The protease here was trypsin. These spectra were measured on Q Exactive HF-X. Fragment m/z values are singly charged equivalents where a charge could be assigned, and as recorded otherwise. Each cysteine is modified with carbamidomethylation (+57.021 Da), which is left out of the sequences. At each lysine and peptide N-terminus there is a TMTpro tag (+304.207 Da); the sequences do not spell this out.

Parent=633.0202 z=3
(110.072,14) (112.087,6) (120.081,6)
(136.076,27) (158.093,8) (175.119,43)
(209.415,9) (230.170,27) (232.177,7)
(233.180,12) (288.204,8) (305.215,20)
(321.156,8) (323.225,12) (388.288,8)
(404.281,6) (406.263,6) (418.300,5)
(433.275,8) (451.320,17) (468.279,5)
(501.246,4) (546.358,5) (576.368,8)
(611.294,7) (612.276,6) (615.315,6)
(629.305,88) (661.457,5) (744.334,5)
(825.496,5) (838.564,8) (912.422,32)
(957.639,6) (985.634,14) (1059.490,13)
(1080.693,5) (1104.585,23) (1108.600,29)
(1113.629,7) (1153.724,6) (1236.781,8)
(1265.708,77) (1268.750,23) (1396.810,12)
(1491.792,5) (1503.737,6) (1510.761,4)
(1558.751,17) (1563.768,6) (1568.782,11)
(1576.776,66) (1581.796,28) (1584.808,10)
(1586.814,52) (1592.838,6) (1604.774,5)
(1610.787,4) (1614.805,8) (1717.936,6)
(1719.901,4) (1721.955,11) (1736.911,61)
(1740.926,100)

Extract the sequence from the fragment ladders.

The 3+ precursor ion, m/z 633.0202, has neutral mass 1896.039 Da.

y series, read from the C-terminus, starting from water plus a proton (19.018):
y1 175.119: +156.101 = R
y3 501.246: +326.127 = perhaps Y + Y
y4 629.305: +128.059 = Q
y5 744.334: +115.029 = D
y7 912.422: +168.088 = a gap (could be A + P, in either order)
y8 1059.490: +147.068 = F
y9 1491.792: +432.302 = K(+304.21)
Step from the last y ion to MH+: 405.25 = T with the terminal +304.21

Stepping through the b ions from the N-terminus, beginning from a proton (1.007):
b1 406.263: +405.256 = T with the terminal +304.21
b2 838.564: +432.301 = K(+304.21)
b3 985.634: +147.070 = F
b5 1153.724: +168.090 = a gap (could be A + P, in either order)
b6 1268.750: +115.026 = D
b7 1396.810: +128.060 = Q
Subtract the last b ion from the whole peptide (MH+, less water): 482.23 = an unassigned stretch

What the steps support is TKF[168.090]DQ[326.127]R; they leave the rest open.

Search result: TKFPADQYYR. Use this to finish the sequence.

168.090: PA, 168.090 by calculation
326.127: YY, 326.127 by calculation
Total: 1896.039 Da calculated, 1896.039 Da from the precursor.

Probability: 99%
Explained peaks:
ion	m/z
y1	175.12
y3	501.25
y4	629.31
y5	744.33
y7	912.42
y8	1059.49
y9	1491.79
b1	406.26
b2	838.56
b3	985.63
b5	1153.72
b6	1268.75
b7	1396.81
y1-NH3	158.09
y2-NH3	321.16
y4-H2O	611.29
y4-NH3	612.28
a3	957.64
immonium R-NH3	112.09
immonium F	120.08
immonium Y	136.08
intact tag	305.22